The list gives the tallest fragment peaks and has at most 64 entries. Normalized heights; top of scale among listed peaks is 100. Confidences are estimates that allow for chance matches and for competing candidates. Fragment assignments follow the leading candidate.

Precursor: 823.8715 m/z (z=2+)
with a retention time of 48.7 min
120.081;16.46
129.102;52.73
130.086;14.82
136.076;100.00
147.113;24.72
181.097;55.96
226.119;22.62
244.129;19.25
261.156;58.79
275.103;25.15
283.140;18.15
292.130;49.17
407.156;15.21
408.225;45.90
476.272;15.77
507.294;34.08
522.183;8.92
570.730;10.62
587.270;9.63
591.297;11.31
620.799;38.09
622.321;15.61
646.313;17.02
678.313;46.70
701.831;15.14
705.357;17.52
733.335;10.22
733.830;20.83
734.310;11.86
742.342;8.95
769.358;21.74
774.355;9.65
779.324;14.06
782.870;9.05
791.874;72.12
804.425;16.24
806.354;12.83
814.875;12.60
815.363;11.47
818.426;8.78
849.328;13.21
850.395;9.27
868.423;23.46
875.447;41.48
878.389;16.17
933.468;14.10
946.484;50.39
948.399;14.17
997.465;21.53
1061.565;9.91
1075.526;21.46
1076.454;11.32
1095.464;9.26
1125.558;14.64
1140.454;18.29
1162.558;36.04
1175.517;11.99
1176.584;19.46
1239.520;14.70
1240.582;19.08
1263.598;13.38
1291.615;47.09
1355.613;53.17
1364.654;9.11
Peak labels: 136.076 (Y immonium), 791.874 (prec-CH4SO++), 261.156 (y2), 1355.613 (y11), 129.102 (y1-H2O), 292.130 (b2), 1291.615 (y11-CH4SO), 678.313 (y11++), 408.225 (y3), 620.799 (y10++), 507.294 (y4), 275.103 (b2-NH3), 147.113 (y1), 868.423 (y7), 769.358 (y6), 997.465 (y8), 733.830 (y12-NH3++), 1176.584 (y10-CH4SO), 244.129 (y2-NH3), 1240.582 (y10), 1140.454 (b9), 705.357 (y6-CH4SO), 646.313 (y11-CH4SO++), 120.081 (F immonium), 804.425 (y7-CH4SO), 878.389 (b7), 622.321 (y5), 407.156 (b3), 130.086 (y1-NH3), 1239.520 (b10), 1125.558 (y9), 933.468 (y8-CH4SO), 779.324 (b6), 814.875 (prec-H2O++), 1175.517 (b10-CH4SO), 815.363 (prec-NH3++), 1076.454 (b9-CH4SO), 570.730 (b9++), 733.335 (y12-H2O++), 1061.565 (y9-CH4SO), 850.395 (a7), 742.342 (y12++), 522.183 (b4)
Possible sequences:
1) YQN[+0.9840]DKEVM[+15.9949]DVFNK	secure
Mods: deamidation on N3 and oxidation on M8
Elemental formula: C71H107N17O26S
Precursor mass error: -0.6 ppm
Backbone bonds with an ion: 12 of 12
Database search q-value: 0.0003
Residues the ladder does not order: none

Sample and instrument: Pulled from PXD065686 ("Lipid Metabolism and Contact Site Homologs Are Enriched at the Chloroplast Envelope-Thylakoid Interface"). The specimen is from Lathyrus oleraceus. Recorded for this sample: material: chloroplast membrane fraction; extract: sucrose gradient membrane fraction, in-gel tryptic digest. The peptides result from digestion with trypsin. Instrument of acquisition: Orbitrap Eclipse.